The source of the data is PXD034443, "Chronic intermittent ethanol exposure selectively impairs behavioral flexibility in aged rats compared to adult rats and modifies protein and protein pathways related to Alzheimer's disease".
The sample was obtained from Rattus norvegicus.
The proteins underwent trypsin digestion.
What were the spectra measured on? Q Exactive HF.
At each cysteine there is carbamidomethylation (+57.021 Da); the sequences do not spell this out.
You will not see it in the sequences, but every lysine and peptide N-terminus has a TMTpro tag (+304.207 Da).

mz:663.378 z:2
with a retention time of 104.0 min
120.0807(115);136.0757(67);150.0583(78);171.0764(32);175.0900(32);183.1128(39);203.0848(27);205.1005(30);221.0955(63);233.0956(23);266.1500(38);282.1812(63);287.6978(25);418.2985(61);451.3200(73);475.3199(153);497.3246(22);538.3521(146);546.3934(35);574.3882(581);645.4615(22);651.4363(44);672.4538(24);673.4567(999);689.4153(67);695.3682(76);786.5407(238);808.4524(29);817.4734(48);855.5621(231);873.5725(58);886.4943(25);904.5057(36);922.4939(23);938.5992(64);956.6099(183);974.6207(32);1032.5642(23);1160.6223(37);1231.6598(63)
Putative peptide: IGVVLSTMAM (confident, 99%)
Mods: only the fixed ones | Formula: C52[13C]7H105N11[15N]2O16S2 | Calculated mass: 1324.7419 Da | Matched intensity: 70%
Annotated peaks: 150.0583 [y1] | 221.0955 [y2] | 418.2985 [b1] | 475.3199 [b2] | 574.3882 [b3] | 673.4567 [b4] | 786.5407 [b5] | 873.5725 [b6] | 974.6207 [b7] | 203.0848 [y2-H2O] | 855.5621 [b6-H2O] | 956.6099 [b7-H2O] | 546.3934 [a3] | 645.4615 [a4] | 205.1005 [internal-TM-CO] | 233.0956 [internal-TM]